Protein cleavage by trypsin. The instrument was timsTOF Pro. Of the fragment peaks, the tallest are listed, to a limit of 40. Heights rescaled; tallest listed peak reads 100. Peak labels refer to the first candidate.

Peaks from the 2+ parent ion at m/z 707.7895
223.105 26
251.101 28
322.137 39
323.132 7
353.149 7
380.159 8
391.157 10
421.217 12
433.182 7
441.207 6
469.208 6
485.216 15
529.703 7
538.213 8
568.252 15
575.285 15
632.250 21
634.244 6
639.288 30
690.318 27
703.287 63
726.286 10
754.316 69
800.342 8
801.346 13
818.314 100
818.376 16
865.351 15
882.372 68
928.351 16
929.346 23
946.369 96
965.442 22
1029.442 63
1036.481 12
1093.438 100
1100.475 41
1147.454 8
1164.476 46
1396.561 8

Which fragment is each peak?
485.216 is y3; 632.250 is y4; 703.287 is y5; 818.314 is y6; 946.369 is y7; 1164.476 is y9; 251.101 is b2; 322.137 is b3; 469.208 is b4; 421.217 is y3-CH4SO; 568.252 is y4-CH4SO; 639.288 is y5-CH4SO; 754.316 is y6-CH4SO; 882.372 is y7-CH4SO; 928.351 is y7-H2O; 929.346 is y7-NH3; 1029.442 is y8-CH4SO; 538.213 is y8-H2O²⁺; 1100.475 is y9-CH4SO; 1147.454 is y9-NH3; 223.105 is a2; 441.207 is a4; 391.157 is int(FQD)

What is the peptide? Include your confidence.
SYAFQDAM[+15.9949]YM[+15.9949]R
Confidence in the match: very strong

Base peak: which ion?
That peak, m/z 818.314, is y6: the last 6 residues (DAMYMR), charge 1+.

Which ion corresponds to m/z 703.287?
m/z 703.287 is labelled y5, which refers to the last 5 residues (AMYMR), charge 1+.